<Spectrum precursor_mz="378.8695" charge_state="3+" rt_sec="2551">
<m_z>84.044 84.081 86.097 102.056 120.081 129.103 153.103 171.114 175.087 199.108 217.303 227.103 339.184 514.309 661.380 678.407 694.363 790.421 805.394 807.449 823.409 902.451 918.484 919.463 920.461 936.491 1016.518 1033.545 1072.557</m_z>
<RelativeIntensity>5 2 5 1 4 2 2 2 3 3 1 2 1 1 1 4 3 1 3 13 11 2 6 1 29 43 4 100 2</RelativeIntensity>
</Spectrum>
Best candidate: TPEEFSRRL 99%
Mods: none
Error: +3.3 ppm
Bond coverage: 4 of 8
Protein: Citron Rho-interacting kinase (CIT, O14578)
Position in protein: 1345-1353
Taxon: Homo sapiens
Observed mass: 1133.587 Da
Order not fixed by the main ion series: F5-L9
Peaks accounted for: 84.044 imm E-H2O; 86.097 imm L/I; 102.056 imm E; 120.081 imm F; 171.114 a2; 199.108 b2; 227.103 internal-PE; 514.309 y4-NH3; 661.380 y5-NH3; 678.407 y5; 790.421 y6-NH3; 807.449 y6; 918.484 y7-H2O; 919.463 y7-NH3; 936.491 y7; 1016.518 y8-NH3; 1033.545 y8

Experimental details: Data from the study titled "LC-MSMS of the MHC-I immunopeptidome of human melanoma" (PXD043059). This sample is of Homo sapiens origin. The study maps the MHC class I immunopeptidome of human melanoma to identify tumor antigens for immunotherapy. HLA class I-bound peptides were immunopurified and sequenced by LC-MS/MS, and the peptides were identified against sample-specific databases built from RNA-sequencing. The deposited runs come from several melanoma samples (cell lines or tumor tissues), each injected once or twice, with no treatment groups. Recorded for this sample: extract: MHC class I immunoprecipitated peptides. Undigested sample; no protease applied. The data come from orbitrap.